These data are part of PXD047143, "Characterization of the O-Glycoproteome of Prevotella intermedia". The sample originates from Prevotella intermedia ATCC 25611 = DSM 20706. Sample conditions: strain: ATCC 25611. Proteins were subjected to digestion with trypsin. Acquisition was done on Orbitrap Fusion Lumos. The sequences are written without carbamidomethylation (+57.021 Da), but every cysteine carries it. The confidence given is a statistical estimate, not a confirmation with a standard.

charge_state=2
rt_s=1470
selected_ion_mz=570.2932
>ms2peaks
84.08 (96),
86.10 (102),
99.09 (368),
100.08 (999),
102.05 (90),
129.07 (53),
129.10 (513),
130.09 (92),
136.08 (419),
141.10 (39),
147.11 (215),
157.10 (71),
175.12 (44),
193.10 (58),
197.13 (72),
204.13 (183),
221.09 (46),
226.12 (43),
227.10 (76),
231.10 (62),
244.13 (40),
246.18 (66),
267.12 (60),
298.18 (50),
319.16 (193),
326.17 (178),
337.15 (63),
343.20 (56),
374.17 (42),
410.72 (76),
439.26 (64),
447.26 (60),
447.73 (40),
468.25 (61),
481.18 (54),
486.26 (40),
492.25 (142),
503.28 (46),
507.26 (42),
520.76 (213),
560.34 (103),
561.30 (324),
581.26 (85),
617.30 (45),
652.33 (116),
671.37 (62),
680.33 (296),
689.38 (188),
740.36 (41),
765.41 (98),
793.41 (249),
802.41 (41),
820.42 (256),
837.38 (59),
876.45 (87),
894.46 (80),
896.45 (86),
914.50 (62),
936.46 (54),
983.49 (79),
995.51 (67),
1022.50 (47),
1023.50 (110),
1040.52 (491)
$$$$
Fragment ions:
y1 +K	147.11
y2 +G	204.13
y3 +D	319.16
y4 +K	447.26
y5 +L	560.34
y6 +E	689.38
y7 +M	820.42
y7²⁺	410.72
y8 +Y	983.49
y8²⁺	492.25
y9²⁺ +G	520.76
b2 +VG	157.10
b8	936.46
y1-NH3	130.09
y6-H2O	671.37
y7-H2O	802.41
y9-H2O	1022.50
a2	129.10
int GY-CO	193.10
int GY	221.09
int KD	244.13
int MEL	374.17
int GYME	481.18
int ELKD	486.26
K-NH3 immonium	84.08
L/I immonium	86.10
E immonium	102.05
Y immonium	136.08
Rank 1: VGYMELKDGK
Estimated confidence: almost certain, 99%
Modifications: none; Mass error: +2.3 ppm; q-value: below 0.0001; Protein's organism: Prevotella intermedia; Neutral mass: 1138.572 Da; Order taken from the database: none